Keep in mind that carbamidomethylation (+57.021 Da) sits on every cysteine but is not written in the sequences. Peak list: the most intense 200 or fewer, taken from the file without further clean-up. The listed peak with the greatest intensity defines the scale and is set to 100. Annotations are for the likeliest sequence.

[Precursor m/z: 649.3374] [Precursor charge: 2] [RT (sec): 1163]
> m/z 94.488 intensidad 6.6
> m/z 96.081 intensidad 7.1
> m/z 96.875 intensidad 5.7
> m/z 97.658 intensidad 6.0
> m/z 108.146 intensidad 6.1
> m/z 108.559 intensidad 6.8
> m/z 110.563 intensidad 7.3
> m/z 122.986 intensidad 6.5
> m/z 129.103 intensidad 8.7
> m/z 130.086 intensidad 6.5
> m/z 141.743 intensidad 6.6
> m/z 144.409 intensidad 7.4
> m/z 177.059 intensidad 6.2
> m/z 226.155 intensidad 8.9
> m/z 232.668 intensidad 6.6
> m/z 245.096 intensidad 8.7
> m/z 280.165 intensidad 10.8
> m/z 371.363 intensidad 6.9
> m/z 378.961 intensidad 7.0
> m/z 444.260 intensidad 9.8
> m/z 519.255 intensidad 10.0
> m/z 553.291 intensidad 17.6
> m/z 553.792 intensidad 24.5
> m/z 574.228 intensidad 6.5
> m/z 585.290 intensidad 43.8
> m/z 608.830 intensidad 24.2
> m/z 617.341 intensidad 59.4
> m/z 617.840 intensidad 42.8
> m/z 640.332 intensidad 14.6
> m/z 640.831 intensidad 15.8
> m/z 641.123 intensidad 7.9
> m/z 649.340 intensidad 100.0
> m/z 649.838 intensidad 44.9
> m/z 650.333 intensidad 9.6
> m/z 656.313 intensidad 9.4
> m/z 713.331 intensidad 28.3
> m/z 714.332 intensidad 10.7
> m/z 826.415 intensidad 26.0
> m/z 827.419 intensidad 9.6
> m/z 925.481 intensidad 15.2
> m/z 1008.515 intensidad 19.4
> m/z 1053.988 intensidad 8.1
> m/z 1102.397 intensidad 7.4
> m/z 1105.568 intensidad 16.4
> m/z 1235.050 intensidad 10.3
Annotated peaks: y5 = 519.255 | y6 +H = 656.313 | y7 +G = 713.331 | y8 +L = 826.415 | y9 +V = 925.481 | y11++ +PM(+15.99) = 585.290 | b2 +KP = 226.155 | y11-CH4SO = 1105.568 | y11-CH4SO++ = 553.291 | parent-CH4SO++ = 617.341 | parent-H2O++ = 640.332 | parent-NH3++ = 640.831 | parent++ = 649.340 | parent-CH4SO++ iso1 = 617.840 | parent++ iso1 = 649.838 | y7 iso1 = 714.332 | y8 iso1 = 827.419
Candidate sequences:
- KPM(+15.99)VLGHEASGR (0.99)
Elemental formula: C54H92N18O17S
Monoisotopic mass: 1296.6609 Da
Precursor error: -0.5 ppm
Cleavages seen: 7 of 11
Protein match: Sorbitol dehydrogenase (SORD, A0A671VAM2)
Organism: Sparus aurata

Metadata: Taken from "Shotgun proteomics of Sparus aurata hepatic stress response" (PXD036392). The specimen is from Sparus aurata. Conditions of this sample: material: liver; trial: net handling; time: 45 days. The peptides come from proteins digested with trypsin. Source instrument: Q Exactive.